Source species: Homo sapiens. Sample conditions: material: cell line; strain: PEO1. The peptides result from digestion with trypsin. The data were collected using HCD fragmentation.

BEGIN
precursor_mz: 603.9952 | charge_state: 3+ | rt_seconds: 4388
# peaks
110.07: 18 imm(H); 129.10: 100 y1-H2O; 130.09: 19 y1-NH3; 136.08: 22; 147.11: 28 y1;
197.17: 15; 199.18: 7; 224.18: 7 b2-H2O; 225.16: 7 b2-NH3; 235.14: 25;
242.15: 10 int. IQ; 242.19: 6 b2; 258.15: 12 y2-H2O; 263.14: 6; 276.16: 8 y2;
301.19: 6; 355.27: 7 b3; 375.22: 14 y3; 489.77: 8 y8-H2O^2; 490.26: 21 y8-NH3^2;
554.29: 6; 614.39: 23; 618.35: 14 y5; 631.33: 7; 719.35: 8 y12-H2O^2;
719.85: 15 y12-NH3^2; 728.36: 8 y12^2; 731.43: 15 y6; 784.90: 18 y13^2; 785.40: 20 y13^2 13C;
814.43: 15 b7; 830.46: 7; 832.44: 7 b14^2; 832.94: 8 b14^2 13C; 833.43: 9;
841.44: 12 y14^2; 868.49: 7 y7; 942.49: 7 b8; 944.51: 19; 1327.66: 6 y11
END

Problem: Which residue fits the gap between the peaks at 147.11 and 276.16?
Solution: Gap: 129.05 | Match: glutamate (E) | Residue mass: 129.04

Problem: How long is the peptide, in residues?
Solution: 15 residues.

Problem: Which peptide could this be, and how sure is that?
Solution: KLIQESDQHLKDVEK (0.99)

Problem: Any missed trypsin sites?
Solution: 2, on the C-terminal side of K1 and K11.

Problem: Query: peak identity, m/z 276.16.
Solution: Assignment for m/z 276.16: y2, i.e. the last 2 residues (EK), charge 1+.

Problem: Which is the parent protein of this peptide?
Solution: Transcription elongation regulator 1 (TCERG1, O14776), residues 1035 to 1049.

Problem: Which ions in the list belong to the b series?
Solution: b2, b3, b7, b8 and b14.